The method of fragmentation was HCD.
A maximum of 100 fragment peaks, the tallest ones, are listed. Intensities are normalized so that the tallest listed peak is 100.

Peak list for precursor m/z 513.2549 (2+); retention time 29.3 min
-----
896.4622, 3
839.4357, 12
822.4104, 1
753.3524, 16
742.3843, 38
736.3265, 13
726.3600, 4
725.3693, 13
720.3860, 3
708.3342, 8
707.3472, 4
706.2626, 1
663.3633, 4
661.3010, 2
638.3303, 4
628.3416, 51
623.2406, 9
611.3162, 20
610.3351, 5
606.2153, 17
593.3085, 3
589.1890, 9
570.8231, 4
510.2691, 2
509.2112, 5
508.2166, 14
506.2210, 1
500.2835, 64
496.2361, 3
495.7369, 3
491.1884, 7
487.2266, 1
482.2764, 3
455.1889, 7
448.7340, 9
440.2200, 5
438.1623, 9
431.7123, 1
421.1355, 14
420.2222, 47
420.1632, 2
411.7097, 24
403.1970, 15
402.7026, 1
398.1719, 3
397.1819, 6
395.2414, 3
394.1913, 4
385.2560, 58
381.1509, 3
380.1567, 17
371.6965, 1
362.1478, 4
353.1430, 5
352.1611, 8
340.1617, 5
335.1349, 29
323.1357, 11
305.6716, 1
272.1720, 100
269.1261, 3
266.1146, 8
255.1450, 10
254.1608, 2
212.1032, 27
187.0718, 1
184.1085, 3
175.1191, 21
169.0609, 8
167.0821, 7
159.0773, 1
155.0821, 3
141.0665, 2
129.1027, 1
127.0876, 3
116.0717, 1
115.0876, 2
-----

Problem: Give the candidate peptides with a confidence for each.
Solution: EGPNQDLPR
Chance of being right: 0.99
Other possibilities: none

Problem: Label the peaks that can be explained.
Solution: [(175.1191, "y(1)"), (272.1720, "y(2)"), (385.2560, "y(3)"), (500.2835, "y(4)"), (628.3416, "y(5)"), (742.3843, "y(6)"), (371.6965, "y(6)^2+"), (839.4357, "y(7)"), (420.2222, "y(7)^2+"), (896.4622, "y(8)"), (448.7340, "y(8)^2+"), (187.0718, "b(2)"), (398.1719, "b(4)"), (254.1608, "y(2)-18"), (255.1450, "y(2)-17"), (482.2764, "y(4)-18"), (610.3351, "y(5)-18"), (611.3162, "y(5)-17"), (305.6716, "y(5)-18^2+"), (822.4104, "y(7)-17"), (411.7097, "y(7)-17^2+"), (440.2200, "y(8)-17^2+"), (169.0609, "b(2)-18"), (266.1146, "b(3)-18"), (380.1567, "b(4)-18"), (508.2166, "b(5)-18"), (623.2406, "b(6)-18"), (736.3265, "b(7)-18"), (159.0773, "a(2)"), (127.0876, "int(GP-28)"), (155.0821, "int(GP)"), (184.1085, "int(PN-28)"), (212.1032, "int(PN)"), (269.1261, "int(GPN)"), (340.1617, "int(PNQ)"), (397.1819, "int(GPNQ)"), (455.1889, "int(PNQD)")]

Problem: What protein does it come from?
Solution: CUE domain-containing protein 2 (CUEDC2, Q9H467), residues 194 to 202.

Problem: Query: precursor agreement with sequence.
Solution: Error +1.4 ppm vs. calculated m/z 513.2542.

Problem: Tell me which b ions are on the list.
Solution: b2 and b4.